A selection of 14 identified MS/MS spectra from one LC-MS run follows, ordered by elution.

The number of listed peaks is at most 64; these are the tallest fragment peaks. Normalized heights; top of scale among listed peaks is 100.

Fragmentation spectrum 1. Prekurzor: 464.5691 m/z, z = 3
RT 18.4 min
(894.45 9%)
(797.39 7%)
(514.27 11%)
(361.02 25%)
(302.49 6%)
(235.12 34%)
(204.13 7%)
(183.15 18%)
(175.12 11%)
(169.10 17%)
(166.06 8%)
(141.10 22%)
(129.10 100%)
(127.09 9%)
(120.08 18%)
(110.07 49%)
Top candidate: APLTDPGPEHTTR 0.90
Theoretical neutral mass: 1390.6841 Da
Labelled peaks: {"110.07": "H immonium", "141.10": "a2", "169.10": "b2", "175.12": "y1", "514.27": "y4", "797.39": "y7"}

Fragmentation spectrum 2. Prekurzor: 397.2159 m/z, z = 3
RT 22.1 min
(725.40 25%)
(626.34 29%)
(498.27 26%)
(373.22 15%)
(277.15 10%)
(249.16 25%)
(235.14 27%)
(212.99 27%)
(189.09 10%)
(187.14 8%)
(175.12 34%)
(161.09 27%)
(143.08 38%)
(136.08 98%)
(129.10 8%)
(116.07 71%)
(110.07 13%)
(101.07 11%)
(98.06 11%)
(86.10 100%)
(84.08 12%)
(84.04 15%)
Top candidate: STLYVQSHVR 0.99
Theoretical neutral mass: 1188.6251 Da
Labelled peaks: {"84.04": "Q-17 immonium", "86.10": "L/I immonium", "101.07": "Q immonium", "110.07": "H immonium", "136.08": "Y immonium", "161.09": "a2", "175.12": "y1", "189.09": "b2", "249.16": "internal LY-28", "277.15": "internal LY", "498.27": "y4", "626.34": "y5", "725.40": "y6"}

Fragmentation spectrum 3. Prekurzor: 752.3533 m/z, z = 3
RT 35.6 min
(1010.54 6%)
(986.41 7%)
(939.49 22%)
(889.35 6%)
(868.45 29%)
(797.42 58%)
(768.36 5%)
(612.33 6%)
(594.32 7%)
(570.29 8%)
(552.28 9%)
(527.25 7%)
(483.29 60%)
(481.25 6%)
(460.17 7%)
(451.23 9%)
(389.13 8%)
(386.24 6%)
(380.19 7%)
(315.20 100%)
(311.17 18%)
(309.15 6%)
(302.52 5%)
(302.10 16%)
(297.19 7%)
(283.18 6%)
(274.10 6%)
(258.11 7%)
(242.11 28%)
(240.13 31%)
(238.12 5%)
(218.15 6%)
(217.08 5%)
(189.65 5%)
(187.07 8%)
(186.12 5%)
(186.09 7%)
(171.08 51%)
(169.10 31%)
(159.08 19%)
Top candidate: TSAPAAASEASADDAAAGQEPAPAK 0.90
Theoretical neutral mass: 2254.0349 Da
Labelled peaks: {"159.08": "internal SA", "169.10": "internal AP", "171.08": "b2-18", "186.09": "internal GQ", "187.07": "internal AD", "217.08": "internal SE", "218.15": "y2", "240.13": "internal APA", "242.11": "b3-18", "258.11": "internal QE", "274.10": "internal SAD", "297.19": "y3-18", "302.10": "internal ADD", "311.17": "internal APAA", "315.20": "y3", "386.24": "y4", "389.13": "internal SADD", "481.25": "b6-18", "483.29": "y5", "527.25": "internal PAAASE", "552.28": "b7-18", "570.29": "b7", "594.32": "y6-18", "768.36": "b9-18", "797.42": "y8", "868.45": "y9", "939.49": "y10", "1010.54": "y11"}

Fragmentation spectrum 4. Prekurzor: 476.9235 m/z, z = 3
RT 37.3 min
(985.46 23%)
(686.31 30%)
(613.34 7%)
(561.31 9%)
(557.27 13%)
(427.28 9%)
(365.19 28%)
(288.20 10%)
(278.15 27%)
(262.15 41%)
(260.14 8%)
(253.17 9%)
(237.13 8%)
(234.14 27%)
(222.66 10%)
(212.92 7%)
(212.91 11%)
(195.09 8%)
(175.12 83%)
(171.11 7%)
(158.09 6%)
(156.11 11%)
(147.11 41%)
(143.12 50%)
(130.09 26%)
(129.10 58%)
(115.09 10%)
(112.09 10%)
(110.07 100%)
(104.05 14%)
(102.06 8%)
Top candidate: GLRDDEIADLRR 0.90
Theoretical neutral mass: 1427.7481 Da
Labelled peaks: {"102.06": "E immonium", "112.09": "R-17 immonium", "143.12": "a2", "158.09": "y1-17", "171.11": "b2", "175.12": "y1", "222.66": "y3(2+)", "427.28": "y3-17", "557.27": "b5", "613.34": "y5-17", "686.31": "b6", "985.46": "b9"}

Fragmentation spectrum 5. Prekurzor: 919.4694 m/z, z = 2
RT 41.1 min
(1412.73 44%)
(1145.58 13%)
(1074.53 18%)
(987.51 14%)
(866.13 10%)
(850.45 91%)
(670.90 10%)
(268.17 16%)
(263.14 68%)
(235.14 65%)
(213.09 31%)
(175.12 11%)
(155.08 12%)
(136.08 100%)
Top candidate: VYYPGLASHPGHELAAR 0.90
Theoretical neutral mass: 1836.9271 Da
Labelled peaks: {"136.08": "Y immonium", "155.08": "internal PG", "175.12": "y1", "235.14": "a2", "263.14": "b2", "268.17": "internal PGL", "850.45": "y8", "987.51": "y9", "1074.53": "y10", "1145.58": "y11", "1412.73": "y14"}

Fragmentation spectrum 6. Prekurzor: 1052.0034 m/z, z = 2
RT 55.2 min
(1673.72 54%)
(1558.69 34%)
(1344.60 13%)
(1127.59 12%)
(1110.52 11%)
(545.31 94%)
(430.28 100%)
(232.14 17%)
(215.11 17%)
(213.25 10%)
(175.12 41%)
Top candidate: ATYGEPVEEPRDVDDVVGR 0.90
Theoretical neutral mass: 2101.9916 Da
Labelled peaks: {"175.12": "y1", "215.11": "y2-17", "232.14": "y2", "430.28": "y4", "545.31": "y5", "1127.59": "y10", "1344.60": "b12", "1558.69": "b14", "1673.72": "b15"}

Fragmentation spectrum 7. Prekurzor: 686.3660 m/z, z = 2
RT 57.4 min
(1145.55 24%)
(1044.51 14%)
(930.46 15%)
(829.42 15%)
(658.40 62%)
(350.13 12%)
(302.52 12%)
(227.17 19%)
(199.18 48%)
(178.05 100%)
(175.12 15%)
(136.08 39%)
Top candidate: ILTNTYINTYR 0.99
Theoretical neutral mass: 1370.7194 Da
Labelled peaks: {"136.08": "Y immonium", "175.12": "y1", "199.18": "a2", "227.17": "b2", "829.42": "y6", "930.46": "y7", "1044.51": "y8", "1145.55": "y9"}

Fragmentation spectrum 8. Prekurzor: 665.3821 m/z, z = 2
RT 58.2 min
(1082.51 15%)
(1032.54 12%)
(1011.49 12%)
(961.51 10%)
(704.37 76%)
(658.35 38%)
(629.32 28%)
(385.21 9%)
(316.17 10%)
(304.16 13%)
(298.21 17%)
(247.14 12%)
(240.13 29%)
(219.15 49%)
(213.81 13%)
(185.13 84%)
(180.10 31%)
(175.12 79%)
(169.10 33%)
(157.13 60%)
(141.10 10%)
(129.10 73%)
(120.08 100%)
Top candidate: ALLAEKPFGIDR 0.90
Theoretical neutral mass: 1328.7452 Da
Labelled peaks: {"120.08": "F immonium", "157.13": "a2", "175.12": "y1", "185.13": "b2", "298.21": "b3", "704.37": "y6", "961.51": "y8", "1032.54": "y9"}

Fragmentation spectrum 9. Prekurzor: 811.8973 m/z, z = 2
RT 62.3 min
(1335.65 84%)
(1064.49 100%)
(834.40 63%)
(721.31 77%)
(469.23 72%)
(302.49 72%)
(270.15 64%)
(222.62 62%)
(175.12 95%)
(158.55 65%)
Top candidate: STVGTITEIHDYMR 0.90
Theoretical neutral mass: 1621.7770 Da
Labelled peaks: {"175.12": "y1", "270.15": "b3-18", "469.23": "y3", "721.31": "y5", "834.40": "y6", "1064.49": "y8", "1335.65": "y11"}

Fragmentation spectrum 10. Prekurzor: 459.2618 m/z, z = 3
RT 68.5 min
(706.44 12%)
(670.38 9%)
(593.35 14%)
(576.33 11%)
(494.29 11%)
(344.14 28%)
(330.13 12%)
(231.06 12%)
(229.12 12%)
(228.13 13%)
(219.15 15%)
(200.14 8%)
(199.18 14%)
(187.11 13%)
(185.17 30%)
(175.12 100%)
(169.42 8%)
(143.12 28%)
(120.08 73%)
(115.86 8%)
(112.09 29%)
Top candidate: GGIIDDVIVYRR 0.90
Theoretical neutral mass: 1374.7619 Da
Labelled peaks: {"112.09": "R-17 immonium", "175.12": "y1", "200.14": "a3", "228.13": "b3", "330.13": "internal DDV", "344.14": "internal IDD", "494.29": "y3", "576.33": "y4-17", "593.35": "y4", "706.44": "y5"}

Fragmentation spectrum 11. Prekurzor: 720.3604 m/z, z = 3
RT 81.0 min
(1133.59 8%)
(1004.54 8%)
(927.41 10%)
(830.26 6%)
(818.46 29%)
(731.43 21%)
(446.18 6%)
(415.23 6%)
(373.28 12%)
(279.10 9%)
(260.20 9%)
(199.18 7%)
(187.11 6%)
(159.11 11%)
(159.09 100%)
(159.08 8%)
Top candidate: YDFKGTGASVEWSGDSVLIK 0.90
Theoretical neutral mass: 2158.0582 Da
Labelled peaks: {"159.08": "internal GT", "159.09": "W immonium", "159.11": "internal SV-28", "187.11": "internal SV", "260.20": "y2", "279.10": "b2", "373.28": "y3", "731.43": "y7", "818.46": "y8", "927.41": "b9", "1004.54": "y9", "1133.59": "y10"}

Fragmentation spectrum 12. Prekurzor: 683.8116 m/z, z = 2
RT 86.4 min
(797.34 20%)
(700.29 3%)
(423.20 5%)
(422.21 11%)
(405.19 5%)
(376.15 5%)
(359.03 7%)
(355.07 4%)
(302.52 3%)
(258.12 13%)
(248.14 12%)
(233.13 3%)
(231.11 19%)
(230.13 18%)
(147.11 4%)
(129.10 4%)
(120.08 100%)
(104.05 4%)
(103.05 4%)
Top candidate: QFFFPYDSGMK 0.99
Theoretical neutral mass: 1365.6064 Da
Labelled peaks: {"104.05": "M immonium", "120.08": "F immonium", "129.10": "y1-18", "147.11": "y1", "248.14": "a2", "258.12": "b2-18", "376.15": "internal PYD", "405.19": "b3-18", "422.21": "y4", "423.20": "b3", "797.34": "y7"}

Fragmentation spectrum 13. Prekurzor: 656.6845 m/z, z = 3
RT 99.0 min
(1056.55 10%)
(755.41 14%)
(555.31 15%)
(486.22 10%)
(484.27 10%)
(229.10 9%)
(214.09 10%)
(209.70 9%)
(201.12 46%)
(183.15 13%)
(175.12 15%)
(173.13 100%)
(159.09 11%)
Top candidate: TVLPMWAISDVTVAATHR 0.90
Theoretical neutral mass: 1967.0299 Da
Labelled peaks: {"159.09": "W immonium", "173.13": "a2", "175.12": "y1", "201.12": "b2", "229.10": "internal PM", "484.27": "y4", "486.22": "internal PMWA", "555.31": "y5", "755.41": "y7", "1056.55": "y10"}

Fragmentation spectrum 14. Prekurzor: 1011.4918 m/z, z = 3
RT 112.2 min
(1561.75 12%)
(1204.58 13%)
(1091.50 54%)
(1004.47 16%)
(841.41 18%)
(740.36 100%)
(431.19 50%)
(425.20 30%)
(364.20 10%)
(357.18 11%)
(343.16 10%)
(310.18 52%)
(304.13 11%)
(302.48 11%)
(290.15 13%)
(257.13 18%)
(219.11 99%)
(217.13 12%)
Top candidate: AFAGQYEIDSYKVNELISYTPFADYK 0.90
Theoretical neutral mass: 3031.4491 Da
Labelled peaks: {"219.11": "b2", "257.13": "internal AGQ", "290.15": "b3", "310.18": "y2", "343.16": "internal VNE", "357.18": "internal NEL", "425.20": "y3", "431.19": "internal PFAD", "740.36": "y6", "841.41": "y7", "1004.47": "y8", "1091.50": "y9", "1204.58": "y10"}

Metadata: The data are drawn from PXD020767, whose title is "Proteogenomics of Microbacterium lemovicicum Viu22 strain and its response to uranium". Organism of origin: Microbacterium sp. LEw-1055. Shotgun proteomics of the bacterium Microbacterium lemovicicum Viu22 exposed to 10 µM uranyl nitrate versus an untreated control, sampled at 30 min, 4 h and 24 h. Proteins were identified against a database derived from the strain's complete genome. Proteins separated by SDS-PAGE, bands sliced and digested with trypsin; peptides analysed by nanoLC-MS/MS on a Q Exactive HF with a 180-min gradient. Recorded for this sample: strain: Viu22. The digesting enzyme was trypsin. The experiment used Q Exactive HF as its mass spectrometer.